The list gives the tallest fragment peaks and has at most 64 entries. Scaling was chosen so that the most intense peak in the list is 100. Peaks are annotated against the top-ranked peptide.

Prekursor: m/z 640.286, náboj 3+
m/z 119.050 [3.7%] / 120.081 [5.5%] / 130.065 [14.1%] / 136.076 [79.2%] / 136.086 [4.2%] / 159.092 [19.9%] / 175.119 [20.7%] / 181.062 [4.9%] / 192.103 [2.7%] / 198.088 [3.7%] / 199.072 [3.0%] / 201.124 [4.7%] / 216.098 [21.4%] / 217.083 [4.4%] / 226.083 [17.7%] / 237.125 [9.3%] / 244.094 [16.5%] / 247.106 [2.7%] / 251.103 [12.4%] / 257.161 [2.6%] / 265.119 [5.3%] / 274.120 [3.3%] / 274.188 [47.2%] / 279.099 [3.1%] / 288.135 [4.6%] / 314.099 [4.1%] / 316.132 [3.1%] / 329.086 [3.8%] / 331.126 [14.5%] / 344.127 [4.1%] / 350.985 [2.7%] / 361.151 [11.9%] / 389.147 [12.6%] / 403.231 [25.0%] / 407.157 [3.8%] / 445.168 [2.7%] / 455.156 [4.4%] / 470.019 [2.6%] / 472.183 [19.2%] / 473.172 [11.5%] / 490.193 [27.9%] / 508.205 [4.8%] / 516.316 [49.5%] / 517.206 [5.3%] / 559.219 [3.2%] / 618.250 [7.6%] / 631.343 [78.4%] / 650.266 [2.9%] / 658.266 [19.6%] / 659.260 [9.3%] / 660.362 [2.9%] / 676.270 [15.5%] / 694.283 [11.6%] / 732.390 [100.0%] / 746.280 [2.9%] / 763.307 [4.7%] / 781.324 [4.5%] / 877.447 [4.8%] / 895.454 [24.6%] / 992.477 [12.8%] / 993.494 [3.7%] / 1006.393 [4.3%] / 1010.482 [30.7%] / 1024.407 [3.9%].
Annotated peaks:
136.076,immonium Y
159.092,immonium W
175.119,y1
199.072,int TD-H2O
216.098,a2
217.083,int TD
226.083,b2-H2O
237.125,int YT-CO
244.094,b2
251.103,int DY-CO
257.161,y2-NH3
265.119,int YT
274.120,int WS
274.188,y2
279.099,int DY
288.135,int TW
331.126,int SQD
389.147,b3-H2O
403.231,y3
407.157,b3
490.193,b4-H2O
508.205,b4
516.316,y4
517.206,int WSQD
631.343,y5
676.270,b5-H2O
694.283,b5
732.390,y6
763.307,b6-H2O
781.324,b6
877.447,y7-H2O
895.454,y7
992.477,y8-H2O
1006.393,b8-H2O
1010.482,y8
1024.407,b8
Possible sequences:
- ENYTWSQDYTDLEVR	high, 99%
Modified residues: none
Molecular formula: C84H119N21O31
Theoretical neutral mass: 1917.8381 Da
Intensity explained: 81%
Backbone bonds with an ion: 13 of 14
Protein: NudC domain-containing protein 3 (NUDCD3, Q8IVD9)
Stretches of unproven order: E1-N2

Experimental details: Taxonomy: Homo sapiens. The digesting enzyme was trypsin. How were the ions fragmented? By HCD.